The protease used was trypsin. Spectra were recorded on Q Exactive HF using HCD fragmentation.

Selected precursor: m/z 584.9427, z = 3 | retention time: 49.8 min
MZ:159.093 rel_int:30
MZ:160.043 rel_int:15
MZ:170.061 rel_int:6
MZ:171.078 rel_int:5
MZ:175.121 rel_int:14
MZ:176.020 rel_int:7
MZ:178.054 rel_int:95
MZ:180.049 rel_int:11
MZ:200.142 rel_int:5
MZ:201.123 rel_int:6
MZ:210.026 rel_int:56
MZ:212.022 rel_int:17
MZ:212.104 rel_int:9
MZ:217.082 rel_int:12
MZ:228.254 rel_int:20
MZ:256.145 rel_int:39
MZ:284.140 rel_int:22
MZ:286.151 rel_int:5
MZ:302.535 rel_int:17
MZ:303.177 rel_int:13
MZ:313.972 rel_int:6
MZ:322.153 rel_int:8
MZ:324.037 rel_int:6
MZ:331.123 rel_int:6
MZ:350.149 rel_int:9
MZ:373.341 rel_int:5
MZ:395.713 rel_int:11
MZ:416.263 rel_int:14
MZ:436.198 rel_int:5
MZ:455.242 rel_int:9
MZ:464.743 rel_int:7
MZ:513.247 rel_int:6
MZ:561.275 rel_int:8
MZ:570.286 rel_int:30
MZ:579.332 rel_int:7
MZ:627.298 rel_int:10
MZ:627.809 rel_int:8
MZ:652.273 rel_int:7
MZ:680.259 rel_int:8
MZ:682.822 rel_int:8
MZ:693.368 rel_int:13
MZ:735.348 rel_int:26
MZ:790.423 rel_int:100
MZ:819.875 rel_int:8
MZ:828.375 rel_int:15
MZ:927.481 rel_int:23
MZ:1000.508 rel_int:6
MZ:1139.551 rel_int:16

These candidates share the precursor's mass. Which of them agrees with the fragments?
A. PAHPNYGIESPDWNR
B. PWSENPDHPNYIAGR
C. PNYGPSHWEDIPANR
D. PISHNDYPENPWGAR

PWSENPDHPNYIAGR, labeled B. Matches among the b and y ions: 2 for A, 14 for B, 3 for C and 3 for D.

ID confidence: firm, 99%
Fragment assignments: 159.093 imm W; 175.121 y1; 212.104 int. NP; 217.082 int. SE; 256.145 a2; 284.140 b2; 286.151 y3-NH3; 303.177 y3; 331.123 int. SEN; 350.149 int. PDH; 395.713 y7 2+; 416.263 y4; 513.247 y9-NH3 2+; 561.275 y10-H2O 2+; 570.286 y10 2+; 579.332 y5; 627.298 y11 2+; 682.822 y12-H2O 2+; 693.368 y6; 735.348 y13 2+; 790.423 y7; 819.875 y14-NH3 2+; 828.375 y14 2+; 927.481 y8; 1139.551 y10